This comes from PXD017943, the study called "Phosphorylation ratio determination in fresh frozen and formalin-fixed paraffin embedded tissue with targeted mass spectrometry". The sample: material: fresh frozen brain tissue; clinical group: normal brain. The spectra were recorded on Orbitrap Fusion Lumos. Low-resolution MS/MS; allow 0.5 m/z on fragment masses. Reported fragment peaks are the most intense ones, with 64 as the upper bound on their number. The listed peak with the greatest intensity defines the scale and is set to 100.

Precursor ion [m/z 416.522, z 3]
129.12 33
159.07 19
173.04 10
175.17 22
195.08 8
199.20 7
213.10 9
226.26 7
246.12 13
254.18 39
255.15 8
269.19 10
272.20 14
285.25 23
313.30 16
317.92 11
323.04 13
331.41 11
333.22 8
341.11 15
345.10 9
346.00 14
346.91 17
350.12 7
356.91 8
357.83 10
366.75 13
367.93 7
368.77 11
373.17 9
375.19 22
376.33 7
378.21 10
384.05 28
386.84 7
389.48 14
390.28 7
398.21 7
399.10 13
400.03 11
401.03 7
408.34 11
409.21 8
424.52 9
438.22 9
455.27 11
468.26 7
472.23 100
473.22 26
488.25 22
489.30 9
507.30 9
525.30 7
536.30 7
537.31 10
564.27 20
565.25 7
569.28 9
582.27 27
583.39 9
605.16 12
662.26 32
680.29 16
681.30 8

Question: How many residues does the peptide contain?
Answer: The peptide is 10 residues long.

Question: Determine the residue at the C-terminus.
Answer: Arginine (R).

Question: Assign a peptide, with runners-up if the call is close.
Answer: RDS[Phospho]PSHLEAR
Certainty: highly likely, 90%
Competing matches: RDSPS[Phospho]HLEAR (less likely, 5%)
These differ only in where the modification sits.

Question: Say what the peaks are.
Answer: 254.18 b6(3+) or b2-18, 129.12 a1, 662.26 b6-98, 384.05 precursor-98(3+), 488.25 y4, 175.17 y1, 375.19 y3, 313.30 y5(2+), 341.11 b3-98, 272.20 b2, 246.12 y2, 605.16 b5-18, 537.31 b9(2+) or y9-18(2+), 438.22 b4-98, 489.30 y4 isotope, 356.91 y6(2+), 376.33 y3 isotope, 536.30 b4, 525.30 b5-98